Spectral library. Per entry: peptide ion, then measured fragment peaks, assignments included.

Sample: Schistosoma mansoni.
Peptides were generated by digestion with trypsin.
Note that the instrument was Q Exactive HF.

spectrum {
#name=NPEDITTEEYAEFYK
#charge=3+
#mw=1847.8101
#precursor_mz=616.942
129.102   151 "y1-H2O"
130.086   119 "y1-NH3"
136.075   999 "imm Y"
143.117   120
147.113   233 "y1"
165.054   133
175.119   353
182.081   402
185.092   53
185.128   76
185.164   210
201.086   195
201.123   56
207.112   53
212.102   60 "b2"
214.155   62
227.102   107
229.117   56
231.097   59
235.106   143
241.081   60
242.149   75
247.106   58
253.118   170
259.092   79
270.144   58
283.143   65
303.366   53
310.175   256 "y2"
327.202   118
342.128   242 "int(PED)"
348.155   108 "int(AEF)"
364.149   99 "int(EYA)"
386.203   47
393.105   85
393.137   143
403.228   825
425.310   75
427.218   48
455.213   79 "int(PEDI)"
456.171   454 "b4"
457.243   293 "y3"
538.249   61
541.260   74 "a5"
552.227   159 "b5-NH3"
569.254   180 "b5"
586.286   185 "y4"
600.295   94
652.293   81 "b6-H2O"
655.298   48
657.323   494 "y5"
725.382   73
731.398   78
796.419   184
820.384   422 "y6"
836.059   54
846.509   73
850.429   57
867.453   229
879.382   81
931.516   82
949.432   302 "y7"
1572.410   678
1572.659   286
}
ID confidence: very high

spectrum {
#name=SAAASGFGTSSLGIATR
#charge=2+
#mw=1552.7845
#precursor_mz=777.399
110.071   30
120.081   136 "imm F"
126.734   25
131.081   67 "a2"
136.075   45
147.113   42
158.092   30 "y1-NH3"
159.076   200 "b2"
163.398   30
167.182   29
170.578   27
175.118   181 "y1"
185.092   50
197.126   35
230.113   372 "b3"
251.199   33
267.348   32
312.139   32
312.976   34
326.995   32
347.204   134 "y3"
355.917   38
376.312   33
392.167   35
395.748   38
395.802   93
395.841   94
395.880   138
395.908   141
485.215   39
486.491   41
503.284   38
517.307   76 "y5"
549.926   43
614.141   43
630.393   59 "y6"
691.455   52
798.554   57
804.458   203 "y8"
905.507   95 "y9"
944.514   103 "y10-H2O"
962.525   999 "y10"
997.857   58
1109.590   331 "y11"
1166.613   731 "y12"
1253.648   603 "y13"
1324.682   83 "y14"
1582.627   84
1583.202   476
1583.520   512
1583.730   353
}
ID confidence: very high

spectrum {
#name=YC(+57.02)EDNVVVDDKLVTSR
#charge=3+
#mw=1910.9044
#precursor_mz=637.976
133.043   36 "imm C(cam)"
136.076   999 "imm Y"
147.113   44
169.097   35
173.128   122 "int(VT-CO)"
175.118   141 "y1"
181.097   283
183.112   58 "int(VT-H2O)"
199.880   48
199.891   68
200.103   41
200.139   51
201.123   154 "int(VT)"
215.138   121
230.077   81 "int(DN)"
243.133   89
247.107   84
249.159   81
272.070   55 "int(C(+57.02)E-H2O)"
288.267   50
290.080   42 "int(C(+57.02)E)"
296.196   46
324.101   83 "b2"
324.190   46
327.164   36
329.144   54 "int(DNV)"
341.109   52 "int(EDN-H2O)"
358.142   58
359.120   125 "int(EDN)"
363.199   52 "y3"
393.212   376
411.223   124
412.182   84
414.712   40
424.264   39
458.186   61 "int(EDNV)"
458.234   64
462.266   177 "y4"
559.283   224
575.351   218 "y5"
579.757   53
603.340   56
610.293   63
618.219   58
628.308   54
646.315   984
652.414   52
703.445   283 "y6"
736.257   53
742.303   65
759.399   286
818.472   211 "y7"
846.425   492
926.737   57
933.498   523 "y8"
984.426   72
1018.493   74
1032.571   848 "y9"
1043.580   60
1131.633   771 "y10"
1230.697   67 "y11"
1252.137   64
1308.098   64
1430.275   72
}
ID confidence: very high